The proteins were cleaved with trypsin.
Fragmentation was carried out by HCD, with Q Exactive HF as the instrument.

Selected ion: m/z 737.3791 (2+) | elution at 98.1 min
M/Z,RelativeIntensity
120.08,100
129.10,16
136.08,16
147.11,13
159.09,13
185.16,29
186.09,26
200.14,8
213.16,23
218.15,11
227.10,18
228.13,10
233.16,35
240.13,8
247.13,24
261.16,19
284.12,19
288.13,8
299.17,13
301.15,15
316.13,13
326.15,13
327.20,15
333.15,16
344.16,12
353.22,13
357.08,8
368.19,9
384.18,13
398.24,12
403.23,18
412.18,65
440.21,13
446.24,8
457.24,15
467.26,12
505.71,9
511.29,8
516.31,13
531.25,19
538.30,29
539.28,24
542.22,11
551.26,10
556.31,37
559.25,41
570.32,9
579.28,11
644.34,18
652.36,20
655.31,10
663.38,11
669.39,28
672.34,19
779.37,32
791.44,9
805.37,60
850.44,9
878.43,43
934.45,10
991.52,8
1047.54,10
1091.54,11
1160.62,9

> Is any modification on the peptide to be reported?
Negative.

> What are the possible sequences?
1. VLNASAIPEGQFID - very strong

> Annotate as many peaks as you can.
immonium F: 120.08
a2: 185.16
b2: 213.16
y2: 247.13
internal-PEG: 284.12
internal-LNA: 299.17
b3: 327.20
internal-GQF: 333.15
internal-NASA: 344.16
b4: 398.24
internal-PEGQ: 412.18
internal-GQFI: 446.24
b5-H2O: 467.26
b6-H2O: 538.30
b6-NH3: 539.28
b6: 556.31
internal-PEGQF: 559.25
y5: 579.28
b7-NH3: 652.36
b7: 669.39
internal-PEGQFI: 672.34
y7: 805.37

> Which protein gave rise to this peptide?
Myosin-3 (Myh3, P13541), residues 725 to 738 (not unique: other genes encoding it, 3).

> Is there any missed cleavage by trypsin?
Missed cleavages: none.